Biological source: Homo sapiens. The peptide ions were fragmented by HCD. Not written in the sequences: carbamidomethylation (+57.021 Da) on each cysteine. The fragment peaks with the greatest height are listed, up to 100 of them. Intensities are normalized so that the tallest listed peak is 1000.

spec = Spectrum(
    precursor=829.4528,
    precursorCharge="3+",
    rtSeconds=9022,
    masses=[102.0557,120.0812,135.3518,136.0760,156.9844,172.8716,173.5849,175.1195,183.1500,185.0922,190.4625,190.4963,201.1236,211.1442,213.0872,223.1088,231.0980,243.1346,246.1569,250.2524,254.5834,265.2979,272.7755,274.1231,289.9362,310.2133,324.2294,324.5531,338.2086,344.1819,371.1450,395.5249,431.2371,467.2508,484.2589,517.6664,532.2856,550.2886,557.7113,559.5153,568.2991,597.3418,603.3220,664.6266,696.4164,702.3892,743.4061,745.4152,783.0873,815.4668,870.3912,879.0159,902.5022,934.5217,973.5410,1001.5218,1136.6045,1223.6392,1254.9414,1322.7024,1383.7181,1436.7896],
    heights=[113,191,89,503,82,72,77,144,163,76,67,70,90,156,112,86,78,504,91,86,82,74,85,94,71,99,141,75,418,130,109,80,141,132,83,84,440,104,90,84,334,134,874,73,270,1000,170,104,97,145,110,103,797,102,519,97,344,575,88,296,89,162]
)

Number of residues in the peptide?
Residues: 23.

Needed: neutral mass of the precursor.
Take the m/z, subtract 1.00728, multiply what remains by 3, and you get 2485.337 Da.

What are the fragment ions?
175.1195 (y1), 246.1569 (y2), 431.2371 (y4), 532.2856 (y5), 603.3220 (y6), 702.3892 (y7), 815.4668 (y8), 902.5022 (y9), 973.5410 (y10), 1136.6045 (y11), 1223.6392 (y12), 1322.7024 (y13), 338.2086 (b3), 467.2508 (b4), 568.2991 (b5), 550.2886 (b5-H2O), 310.2133 (a3), 183.1500 (internal PL-CO), 201.1236 (internal SL), 211.1442 (internal PL), 213.0872 (internal ET-H2O), 231.0980 (internal ET), 243.1346 (internal LE), 274.1231 (internal LC), 324.2294 (internal PLL), 344.1819 (internal LET), 484.2589 (internal PLLC), 597.3418 (internal PLLCL), 696.4164 (internal PLLCLV), 102.0557 (immonium E), 136.0760 (immonium Y)

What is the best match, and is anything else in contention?
1) (pyro)-QLLETPLLCLVSYASLVATNAAR (99%)

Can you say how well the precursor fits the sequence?
The theoretical m/z is 829.4490, which gives an error of +4.6 ppm.